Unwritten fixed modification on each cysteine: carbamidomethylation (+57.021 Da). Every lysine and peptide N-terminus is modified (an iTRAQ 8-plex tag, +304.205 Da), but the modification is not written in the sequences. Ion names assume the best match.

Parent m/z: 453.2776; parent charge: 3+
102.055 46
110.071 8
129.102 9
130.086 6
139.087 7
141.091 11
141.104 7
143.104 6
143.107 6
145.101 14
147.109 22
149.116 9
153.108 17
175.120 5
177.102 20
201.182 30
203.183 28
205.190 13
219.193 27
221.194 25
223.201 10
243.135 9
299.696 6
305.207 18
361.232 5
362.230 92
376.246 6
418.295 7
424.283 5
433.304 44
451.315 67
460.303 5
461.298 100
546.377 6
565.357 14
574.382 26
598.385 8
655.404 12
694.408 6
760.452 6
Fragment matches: {"451.32": "y1+ +K", "598.39": "y2+ +F", "299.70": "y2++", "655.40": "y3+ +G", "362.23": "b1+ +G", "461.30": "b2+ +V", "574.38": "b3+ +L", "760.45": "b5+ +EG", "433.30": "a2+", "546.38": "a3+", "102.06": "immonium E"}
Best candidate: GVLEGFK
Posterior probability: 99%
Alternative assignments: none
Mods: only the fixed ones
Protein: Transforming acidic coiled-coil containing protein 1 (TACC1, A0A8C2Y323)
Location: 692-698
Taxon: Capra hircus
Measured neutral mass: 1356.811 Da

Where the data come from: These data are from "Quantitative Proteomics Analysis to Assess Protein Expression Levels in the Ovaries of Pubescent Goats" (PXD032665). The sample was sourced from Capra hircus. The protease here was trypsin. Mass spectrometer used: Q Exactive HF.